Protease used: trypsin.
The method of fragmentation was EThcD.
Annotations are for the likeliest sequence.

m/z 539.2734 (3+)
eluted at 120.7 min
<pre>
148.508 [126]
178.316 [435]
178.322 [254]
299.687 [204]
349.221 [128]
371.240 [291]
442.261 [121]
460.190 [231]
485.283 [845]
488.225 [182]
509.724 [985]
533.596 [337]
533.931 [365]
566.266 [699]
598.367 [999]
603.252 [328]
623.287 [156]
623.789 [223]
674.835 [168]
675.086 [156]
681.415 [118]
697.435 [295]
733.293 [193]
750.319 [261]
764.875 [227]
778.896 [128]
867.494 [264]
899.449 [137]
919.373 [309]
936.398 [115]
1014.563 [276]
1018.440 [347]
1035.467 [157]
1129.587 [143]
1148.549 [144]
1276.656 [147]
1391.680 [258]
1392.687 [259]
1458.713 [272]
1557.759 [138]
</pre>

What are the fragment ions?
371.240 y3
485.283 y4
598.367 y5
299.687 y5^2
697.435 y6
349.221 y6^2
442.261 y7^2
681.415 z6
867.494 z7
1014.563 z8
1129.587 z9
1276.656 z10
1391.680 z11
764.875 z12^2
733.293 b6
919.373 b7
460.190 b7^2
1018.440 b8
509.724 b8^2
566.266 b9^2
623.287 b10^2
488.225 c4
603.252 c5
750.319 c6
936.398 c7
1035.467 c8
1148.549 c9
1458.713 c12
1392.687 z11+H
533.596 parent-NH3^3
533.931 parent-NH3^3 iso1
623.789 b10^2 iso1

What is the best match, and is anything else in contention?
#1 AHDFDFWVLNPVR - 99%

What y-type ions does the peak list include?
y3, y4, y5, y6 and y7.

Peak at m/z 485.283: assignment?
Ion: y4. m/z: 485.283. Corresponds to the last 4 residues (NPVR), charge 1+.

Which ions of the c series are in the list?
c4, c5, c6, c7, c8, c9 and c12.

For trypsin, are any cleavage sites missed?
Missed cleavages: none.